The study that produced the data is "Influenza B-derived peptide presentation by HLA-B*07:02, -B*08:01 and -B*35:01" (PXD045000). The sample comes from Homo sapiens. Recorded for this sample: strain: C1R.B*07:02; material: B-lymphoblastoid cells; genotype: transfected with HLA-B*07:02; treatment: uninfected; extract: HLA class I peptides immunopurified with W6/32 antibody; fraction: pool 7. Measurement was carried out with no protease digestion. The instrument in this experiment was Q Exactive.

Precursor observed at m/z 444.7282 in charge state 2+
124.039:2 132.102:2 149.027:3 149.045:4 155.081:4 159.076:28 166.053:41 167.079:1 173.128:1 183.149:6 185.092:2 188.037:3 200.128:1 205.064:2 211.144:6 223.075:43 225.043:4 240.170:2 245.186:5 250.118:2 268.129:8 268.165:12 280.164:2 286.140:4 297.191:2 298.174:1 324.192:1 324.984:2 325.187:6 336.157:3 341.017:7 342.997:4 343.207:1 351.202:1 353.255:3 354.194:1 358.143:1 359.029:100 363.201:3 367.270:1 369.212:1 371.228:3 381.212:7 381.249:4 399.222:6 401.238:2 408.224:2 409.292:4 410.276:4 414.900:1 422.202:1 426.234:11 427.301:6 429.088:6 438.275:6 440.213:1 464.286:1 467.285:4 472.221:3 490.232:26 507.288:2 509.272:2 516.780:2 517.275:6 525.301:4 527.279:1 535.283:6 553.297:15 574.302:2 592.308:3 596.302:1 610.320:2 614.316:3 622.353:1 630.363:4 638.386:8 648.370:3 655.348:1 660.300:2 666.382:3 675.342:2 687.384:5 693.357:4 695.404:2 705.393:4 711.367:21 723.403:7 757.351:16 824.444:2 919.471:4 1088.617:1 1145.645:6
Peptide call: LPSTPGLGM(+15.99) (high)
PTMs: oxidation on M9
Intensity explained: 55%
Backbone bonds with an ion: 6 of 8
From protein: Transmembrane emp24 domain-containing protein 4 (TMED4, Q7Z7H5)
Species: Homo sapiens
Order taken from the database: L1-P2, P5-G6
What each peak is: {"166.053": "y1", "223.075": "y2", "336.157": "y3", "490.232": "y5", "211.144": "b2", "298.174": "b3", "399.222": "b4", "553.297": "b6", "666.382": "b7", "723.403": "b8", "159.076": "y2-64", "205.064": "y2-18", "426.234": "y5-64", "527.279": "y6-64", "614.316": "y7-64", "660.300": "y7-18", "711.367": "y8-64", "757.351": "y8-18", "280.164": "b3-18", "381.212": "b4-18", "535.283": "b6-18", "648.370": "b7-18", "705.393": "b8-18", "183.149": "a2", "371.228": "a4", "525.301": "a6", "638.386": "a7", "695.404": "a8", "268.129": "internal-PST-18", "268.165": "internal-PGL", "286.140": "internal-PST", "325.187": "internal-PGLG", "369.212": "internal-TPGL", "440.213": "internal-PSTPG"}